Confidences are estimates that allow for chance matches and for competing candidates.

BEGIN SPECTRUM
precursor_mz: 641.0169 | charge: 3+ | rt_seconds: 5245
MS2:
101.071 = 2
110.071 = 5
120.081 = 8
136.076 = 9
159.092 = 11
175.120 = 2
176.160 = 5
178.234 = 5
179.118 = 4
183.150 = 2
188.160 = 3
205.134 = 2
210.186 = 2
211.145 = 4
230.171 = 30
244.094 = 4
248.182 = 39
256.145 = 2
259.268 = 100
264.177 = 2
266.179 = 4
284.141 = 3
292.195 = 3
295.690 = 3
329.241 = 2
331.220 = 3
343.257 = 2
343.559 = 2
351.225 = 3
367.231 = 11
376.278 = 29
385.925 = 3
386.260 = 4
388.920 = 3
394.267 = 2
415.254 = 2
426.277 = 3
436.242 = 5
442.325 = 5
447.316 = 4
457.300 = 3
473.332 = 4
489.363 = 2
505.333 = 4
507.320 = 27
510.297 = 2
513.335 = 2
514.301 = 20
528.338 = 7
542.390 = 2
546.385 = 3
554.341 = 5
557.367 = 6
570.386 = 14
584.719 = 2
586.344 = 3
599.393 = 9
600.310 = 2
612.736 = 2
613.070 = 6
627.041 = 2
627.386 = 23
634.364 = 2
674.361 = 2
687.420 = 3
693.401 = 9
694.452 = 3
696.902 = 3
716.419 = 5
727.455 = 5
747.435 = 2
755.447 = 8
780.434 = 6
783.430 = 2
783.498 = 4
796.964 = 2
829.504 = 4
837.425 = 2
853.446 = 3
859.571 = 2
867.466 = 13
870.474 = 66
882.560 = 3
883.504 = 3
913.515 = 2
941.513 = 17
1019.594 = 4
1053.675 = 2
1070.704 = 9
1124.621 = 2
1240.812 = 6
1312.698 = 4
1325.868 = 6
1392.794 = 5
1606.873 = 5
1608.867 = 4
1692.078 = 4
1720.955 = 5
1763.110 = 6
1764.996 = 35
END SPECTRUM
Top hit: (tmt)-HFIQDALSSWMK(tmt)
Probability correct: 0.99
Lower-ranked matches: none close
Modified residues: a TMT 6/10/11-plex tag on the N-terminus and a TMT 6/10/11-plex tag on K12
Calculated mass: 1920.0333 Da
Error: -2.3 ppm
Intensity explained: 40%
Species: Bacillus subtilis
Observed mass: 1920.029 Da
Stretches of unproven order: none
Fragment matches: [(870.474, "b5"), (230.171, "whole tag"), (376.278, "y1"), (507.320, "y2"), (627.386, "b3"), (514.301, "b2"), (941.513, "b6"), (867.466, "y5"), (159.092, "Imm-W"), (367.231, "b1"), (599.393, "a3"), (693.401, "y3"), (120.081, "Imm-F"), (755.447, "b4"), (780.434, "y4"), (727.455, "a4"), (110.071, "Imm-H"), (853.446, "b5-NH3"), (913.515, "a6"), (101.071, "Imm-Q")]

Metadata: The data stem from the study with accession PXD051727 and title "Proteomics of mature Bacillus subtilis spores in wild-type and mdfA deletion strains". Organism(s): Bacillus subtilis PY79. The proteins were cleaved with trypsin. The instrument was Orbitrap Fusion.